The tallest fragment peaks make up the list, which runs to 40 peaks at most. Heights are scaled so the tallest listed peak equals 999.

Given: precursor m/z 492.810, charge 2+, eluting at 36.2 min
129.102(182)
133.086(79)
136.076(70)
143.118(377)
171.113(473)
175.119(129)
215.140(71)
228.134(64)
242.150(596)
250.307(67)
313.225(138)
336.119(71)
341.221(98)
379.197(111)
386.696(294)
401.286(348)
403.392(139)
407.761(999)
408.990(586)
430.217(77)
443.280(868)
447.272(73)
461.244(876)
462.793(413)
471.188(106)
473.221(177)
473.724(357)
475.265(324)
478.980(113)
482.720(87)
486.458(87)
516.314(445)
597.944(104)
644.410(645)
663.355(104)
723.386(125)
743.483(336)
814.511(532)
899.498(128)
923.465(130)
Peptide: VAAVKDLIR
Match probability: 90%
Runners-up: none
Theoretical neutral mass: 983.6128 Da
Share of listed intensity explained: 54%
Backbone bonds with an ion: 7 of 8
Organism: Homo sapiens
Assignments:
143.118	a2
171.113	b2
175.119	y1
242.150	b3
313.225	a4
341.221	b4
401.286	y3
407.761	y7++
443.280	y8++
516.314	y4
644.410	y5
743.483	y6
814.511	y7

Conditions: Sample from Homo sapiens. The proteins underwent trypsin digestion. Fragmentation method: HCD.